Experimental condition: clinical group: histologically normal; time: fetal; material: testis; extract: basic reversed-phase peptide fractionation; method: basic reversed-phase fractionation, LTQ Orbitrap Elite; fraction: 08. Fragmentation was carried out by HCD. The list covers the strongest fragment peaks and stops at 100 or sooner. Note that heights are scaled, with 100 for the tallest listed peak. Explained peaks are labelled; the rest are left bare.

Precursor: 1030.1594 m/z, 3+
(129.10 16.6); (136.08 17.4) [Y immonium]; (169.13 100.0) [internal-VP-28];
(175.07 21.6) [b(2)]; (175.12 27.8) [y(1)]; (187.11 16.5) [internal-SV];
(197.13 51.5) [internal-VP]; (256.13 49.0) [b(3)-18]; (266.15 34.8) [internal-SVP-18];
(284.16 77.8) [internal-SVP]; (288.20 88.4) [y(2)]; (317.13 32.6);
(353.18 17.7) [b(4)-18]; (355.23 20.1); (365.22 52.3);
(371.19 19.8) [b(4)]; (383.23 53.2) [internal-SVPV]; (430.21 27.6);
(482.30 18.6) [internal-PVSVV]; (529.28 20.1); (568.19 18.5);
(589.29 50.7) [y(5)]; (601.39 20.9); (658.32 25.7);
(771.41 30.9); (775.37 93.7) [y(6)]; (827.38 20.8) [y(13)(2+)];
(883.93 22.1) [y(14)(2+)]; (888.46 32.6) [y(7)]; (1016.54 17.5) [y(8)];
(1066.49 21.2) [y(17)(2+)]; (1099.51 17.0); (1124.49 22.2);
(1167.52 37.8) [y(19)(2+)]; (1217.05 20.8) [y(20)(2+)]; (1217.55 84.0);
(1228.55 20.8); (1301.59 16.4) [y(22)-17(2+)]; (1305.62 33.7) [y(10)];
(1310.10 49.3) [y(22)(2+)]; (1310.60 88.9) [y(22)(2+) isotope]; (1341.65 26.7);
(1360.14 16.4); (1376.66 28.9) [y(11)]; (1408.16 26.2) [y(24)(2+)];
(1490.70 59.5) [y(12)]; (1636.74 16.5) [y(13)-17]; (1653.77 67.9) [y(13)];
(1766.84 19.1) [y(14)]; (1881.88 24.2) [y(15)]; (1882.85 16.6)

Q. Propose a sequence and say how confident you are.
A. SSVPVSVVSDSYDIYNAC[Carbamidomethyl]EKIWGEDLR
Match confidence: 99%

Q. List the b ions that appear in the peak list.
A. b2 and b4.

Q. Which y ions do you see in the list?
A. y1, y2, y5, y6, y7, y8, y10, y11, y12, y13, y14, y15, y17, y19, y20, y22 and y24.